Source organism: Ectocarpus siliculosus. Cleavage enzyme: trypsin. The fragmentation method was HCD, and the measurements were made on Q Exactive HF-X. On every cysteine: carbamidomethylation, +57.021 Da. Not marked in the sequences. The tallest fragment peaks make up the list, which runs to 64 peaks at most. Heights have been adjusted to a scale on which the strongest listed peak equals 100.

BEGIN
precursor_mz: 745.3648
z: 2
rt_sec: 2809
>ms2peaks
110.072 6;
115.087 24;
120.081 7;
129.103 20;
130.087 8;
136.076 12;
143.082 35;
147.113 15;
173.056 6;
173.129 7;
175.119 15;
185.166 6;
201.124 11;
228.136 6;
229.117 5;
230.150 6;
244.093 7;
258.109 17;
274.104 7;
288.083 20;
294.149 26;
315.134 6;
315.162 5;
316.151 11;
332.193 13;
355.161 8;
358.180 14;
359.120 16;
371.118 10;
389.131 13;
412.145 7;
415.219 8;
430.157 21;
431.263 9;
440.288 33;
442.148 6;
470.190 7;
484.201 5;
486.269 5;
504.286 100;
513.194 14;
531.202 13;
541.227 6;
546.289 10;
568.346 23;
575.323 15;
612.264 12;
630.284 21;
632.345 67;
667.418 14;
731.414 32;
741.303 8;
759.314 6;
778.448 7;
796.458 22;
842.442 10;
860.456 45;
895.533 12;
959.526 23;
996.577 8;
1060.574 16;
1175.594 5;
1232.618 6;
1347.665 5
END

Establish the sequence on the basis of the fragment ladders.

Neutral mass 1488.715 Da (precursor m/z 745.3648, 2+).

The y series goes from the C-terminus, and its starting value is water plus a proton (19.018):
y1 147.113: +128.095 = K
y2 294.149: +147.036 = M(+15.99)
y4 504.286: +210.137 = a mass that would fit L/I + P
y5 575.323: +71.037 = A
y6 632.345: +57.022 = G
y7 731.414: +99.069 = V
y8 860.456: +129.042 = E
y9 959.526: +99.070 = V
y10 1060.574: +101.048 = T
y11 1175.594: +115.020 = D
y12 1232.618: +57.024 = G
End of the y ladder to MH+: 257.10 = a mass that would fit A + W, or E + Q

b ions: N-terminus first, starting mass one proton (1.007):
b2 143.082: +142.075 = a gap consistent with A + A
b3 258.109: +115.027 = D
b4 315.134: +57.025 = G
b5 430.157: +115.023 = D
b6 531.202: +101.045 = T
b8 759.314: +228.112 = a mass that would fit D + L/I, or E + V, or M + P

So far the sequence reads [gap 142.075]DGDTVEVGA[gap 210.137]M[Oxidation]K, with masses in place of the unread parts.

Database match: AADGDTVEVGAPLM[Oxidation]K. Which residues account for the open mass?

142.075 = AA (calculated 142.074)
210.137 = PL (calculated 210.137)
Calculated mass 1488.713 Da; observed 1488.715 Da.

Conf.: confident
Annotation: 115.087 a2; 129.103 y1-H2O; 130.087 y1-NH3; 143.082 b2; 147.113 y1; 173.056 DG internal; 173.129 TV-CO internal; 201.124 TV internal; 228.136 VGA internal; 229.117 VE internal; 230.150 y2-CH4SO; 244.093 ADG internal; 258.109 b3; 274.104 GDT internal; 288.083 DGD internal; 294.149 y2; 315.134 b4; 316.151 DTV internal; 358.180 PLM[Oxidation] internal; 359.120 ADGD internal; 389.131 DGDT internal; 412.145 b5-H2O; 430.157 b5; 440.288 y4-CH4SO; 504.286 y4; 513.194 b6-H2O; 531.202 b6; 568.346 y6-CH4SO; 575.323 y5; 612.264 b7-H2O; 632.345 y6; 667.418 y7-CH4SO; 731.414 y7; 741.303 b8-H2O; 759.314 b8; 796.458 y8-CH4SO; 842.442 y8-H2O; 860.456 y8; 959.526 y9; 996.577 y10-CH4SO; 1060.574 y10; 1175.594 y11; 1232.618 y12